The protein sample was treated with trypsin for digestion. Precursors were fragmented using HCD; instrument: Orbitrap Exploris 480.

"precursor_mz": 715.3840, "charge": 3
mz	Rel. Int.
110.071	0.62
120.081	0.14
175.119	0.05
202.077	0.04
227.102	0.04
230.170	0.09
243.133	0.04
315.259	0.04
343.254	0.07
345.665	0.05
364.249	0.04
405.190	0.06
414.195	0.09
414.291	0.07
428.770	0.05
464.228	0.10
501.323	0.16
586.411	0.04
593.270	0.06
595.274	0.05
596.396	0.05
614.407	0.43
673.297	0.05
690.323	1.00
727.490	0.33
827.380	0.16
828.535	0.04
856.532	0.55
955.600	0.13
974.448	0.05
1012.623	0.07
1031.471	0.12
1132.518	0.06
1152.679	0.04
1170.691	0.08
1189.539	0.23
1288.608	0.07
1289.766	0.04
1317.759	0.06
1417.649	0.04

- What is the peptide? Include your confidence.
  1. [+229.1629]-IASLLEVGTGFHPEMTGR, secure

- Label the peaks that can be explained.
  690.323 y6 | 110.071 immonium H | 856.532 b6 | 614.407 b4 | 727.490 b5 | 1189.539 y11 | 501.323 b3 | 827.380 y7 | 120.081 immonium F | 955.600 b7 | 1031.471 y9 | 464.228 y4 | 414.195 y7++ | 230.170 tag ion | 1170.691 b10 | 1288.608 y12 | 343.254 b1 | 1012.623 b8 | 414.291 b2 | 1132.518 y10 | 405.190 y7-H2O++ | 593.270 y5 | 1317.759 b11 | 974.448 y8 | 596.396 b4-H2O | 345.665 y6++ | 673.297 y6-NH3 | 175.119 y1 | 595.274 y11++ | 586.411 a4 | 828.535 a6 | 1289.766 a11 | 1152.679 b10-H2O | 315.259 a1 | 1417.649 y13 | 227.102 internal PE | 243.133 internal LE

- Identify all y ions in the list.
  y1, y4, y5, y6, y7, y8, y9, y10, y11, y12 and y13.

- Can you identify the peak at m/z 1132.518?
  The peak at m/z 1132.518 is y10: the last 10 residues (TGFHPEMTGR), charge 1+.